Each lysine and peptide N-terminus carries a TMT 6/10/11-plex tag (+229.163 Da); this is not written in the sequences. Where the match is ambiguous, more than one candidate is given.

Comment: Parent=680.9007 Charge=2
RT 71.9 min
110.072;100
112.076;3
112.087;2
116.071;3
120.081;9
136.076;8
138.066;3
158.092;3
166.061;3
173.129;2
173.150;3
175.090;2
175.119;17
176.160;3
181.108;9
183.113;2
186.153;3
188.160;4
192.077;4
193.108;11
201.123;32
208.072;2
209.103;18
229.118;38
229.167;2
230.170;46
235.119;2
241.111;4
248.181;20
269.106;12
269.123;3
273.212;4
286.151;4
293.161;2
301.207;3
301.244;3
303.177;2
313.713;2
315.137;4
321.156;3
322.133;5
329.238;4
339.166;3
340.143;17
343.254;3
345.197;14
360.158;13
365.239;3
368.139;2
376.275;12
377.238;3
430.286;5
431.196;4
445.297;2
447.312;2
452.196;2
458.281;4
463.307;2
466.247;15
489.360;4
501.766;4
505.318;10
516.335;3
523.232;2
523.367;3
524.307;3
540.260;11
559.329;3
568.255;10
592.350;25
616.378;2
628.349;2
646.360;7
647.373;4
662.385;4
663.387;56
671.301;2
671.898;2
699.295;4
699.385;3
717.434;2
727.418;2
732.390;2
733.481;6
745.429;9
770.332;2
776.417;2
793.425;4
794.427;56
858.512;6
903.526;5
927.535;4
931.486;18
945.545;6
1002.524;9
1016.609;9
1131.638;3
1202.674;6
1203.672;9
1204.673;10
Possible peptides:
#1 DLTSVLSLQR (90%)
Modifications: only the fixed ones | Formula: C56[13C]4H106N15[15N]O19 | Explained intensity: 19% | Bonds covered: 9 of 9 | Protein match: Spectrin beta chain (SPTB, A0A3Q2HTV6) | Position in protein: 668-677 | Protein's organism: Equus caballus | Order taken from the database: none
Peaks accounted for: 112.09 immonium R-NH3 | 158.09 y(1)-NH3 | 175.12 y(1) | 230.17 whole tag | 286.15 y(2)-NH3 | 303.18 y(2) | 345.20 b(1) | 430.29 a(2) | 458.28 b(2) | 559.33 b(3) | 616.38 y(5) | 628.35 b(4)-H2O | 646.36 b(4) | 647.37 b(4) M+1 | 671.90 parent-H2O^2+ | 717.43 a(5) | 727.42 b(5)-H2O | 745.43 b(5) | 858.51 b(6) | 903.53 y(8) | 927.54 b(7)-H2O | 945.55 b(7) | 1016.61 y(9)

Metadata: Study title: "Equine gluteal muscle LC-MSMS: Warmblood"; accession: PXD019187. Species: Equus caballus. Sample details: strain: Warmblood; material: gluteus medius muscle; mixed groups: myofibrillar myopathy and control horses in one TMT10 set; extract: RIPA buffer protein extract, tryptic peptides. Digestion was done with trypsin. The experiment used Q Exactive HF as its mass spectrometer.